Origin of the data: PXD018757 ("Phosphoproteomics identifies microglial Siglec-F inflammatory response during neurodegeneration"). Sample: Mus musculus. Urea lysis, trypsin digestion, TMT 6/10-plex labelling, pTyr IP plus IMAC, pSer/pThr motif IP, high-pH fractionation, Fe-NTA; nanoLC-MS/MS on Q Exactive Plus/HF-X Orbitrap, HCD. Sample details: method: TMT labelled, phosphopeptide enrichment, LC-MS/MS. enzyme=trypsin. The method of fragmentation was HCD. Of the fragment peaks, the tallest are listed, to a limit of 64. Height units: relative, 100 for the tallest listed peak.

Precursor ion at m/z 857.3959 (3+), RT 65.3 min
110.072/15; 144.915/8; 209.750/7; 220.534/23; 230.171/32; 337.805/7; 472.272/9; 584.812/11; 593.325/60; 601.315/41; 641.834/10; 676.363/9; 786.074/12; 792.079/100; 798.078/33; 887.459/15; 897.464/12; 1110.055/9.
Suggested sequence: (tmt)-GGQEPAGAGS(ph)PS(ph)PPEDRNTK(tmt)
Confidence: 90%
Chemical formula: C95[13C]8H168N28[15N]2O42P2 | Calculated monoisotopic mass: 2569.1617 Da | Error: +1.6 ppm | Cleavages seen: 4 of 19 | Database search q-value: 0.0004 | Organism: Mus musculus | Neutral mass: 2569.166 Da | Residues whose order the peaks leave open: G1-Q3, P5-A8, G9-S12, P13-K20
Peak annotations: 593.325: y8^2, 601.315: b4, 230.171: tag ion, 897.464: b8, 584.812: y8-NH3^2, 472.272: b3, 676.363: y10-H3PO4^2